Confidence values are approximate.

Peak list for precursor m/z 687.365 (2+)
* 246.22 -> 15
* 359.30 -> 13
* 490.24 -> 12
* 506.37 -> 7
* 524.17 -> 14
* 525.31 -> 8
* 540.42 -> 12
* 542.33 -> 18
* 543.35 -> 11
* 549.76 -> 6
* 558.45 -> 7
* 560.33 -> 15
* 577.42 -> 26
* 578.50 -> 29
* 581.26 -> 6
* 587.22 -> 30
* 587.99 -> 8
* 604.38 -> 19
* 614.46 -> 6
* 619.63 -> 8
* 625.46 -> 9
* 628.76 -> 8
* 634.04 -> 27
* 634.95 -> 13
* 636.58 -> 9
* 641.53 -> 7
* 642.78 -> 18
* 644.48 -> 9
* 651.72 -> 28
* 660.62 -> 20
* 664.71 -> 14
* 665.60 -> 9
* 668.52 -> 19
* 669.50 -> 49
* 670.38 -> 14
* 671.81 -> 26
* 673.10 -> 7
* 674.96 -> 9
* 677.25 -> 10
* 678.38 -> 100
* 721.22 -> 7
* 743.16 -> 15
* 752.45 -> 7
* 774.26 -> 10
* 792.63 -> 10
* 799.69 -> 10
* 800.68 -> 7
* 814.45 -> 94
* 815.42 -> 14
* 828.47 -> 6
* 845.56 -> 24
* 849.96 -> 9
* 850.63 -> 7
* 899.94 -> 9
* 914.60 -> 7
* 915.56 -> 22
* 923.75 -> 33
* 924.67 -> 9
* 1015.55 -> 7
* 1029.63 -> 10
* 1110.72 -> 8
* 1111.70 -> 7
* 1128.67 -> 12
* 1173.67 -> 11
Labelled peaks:
246.22 → y2
359.30 → y3
490.24 → y4
506.37 → y9-H2O^2+
542.33 → b6-H2O
560.33 → b6
587.22 → y11^2+
604.38 → y5
678.38 → precursor-H2O^2+
752.45 → b8-H2O
814.45 → y7
815.42 → y7 isotope
915.56 → y8
1015.55 → b10
1029.63 → y9
1110.72 → b11-H2O
1128.67 → b11
1173.67 → y11
Candidate peptides: {"SLGSNTPINMIRA": 0.99}
Intensity explained: 40%; Bond coverage: 8 of 12; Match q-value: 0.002; Organism: Bacillus subtilis; Specificity: one end was not made by the enzyme

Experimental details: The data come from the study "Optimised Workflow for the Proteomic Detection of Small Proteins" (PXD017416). The sample was obtained from Bacillus subtilis subsp. subtilis str. 168. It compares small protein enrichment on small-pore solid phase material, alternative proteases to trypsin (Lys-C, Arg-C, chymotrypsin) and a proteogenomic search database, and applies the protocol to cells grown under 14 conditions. Conditions of this sample: strain: 168 trp+; material: cells (intracellular proteins); extract: Lys-C digest; method: LTQ Orbitrap Elite, CID. The peptides come from proteins digested with trypsin. The experiment used CID for fragmentation. MS2 resolution: low (0.5 m/z tolerance).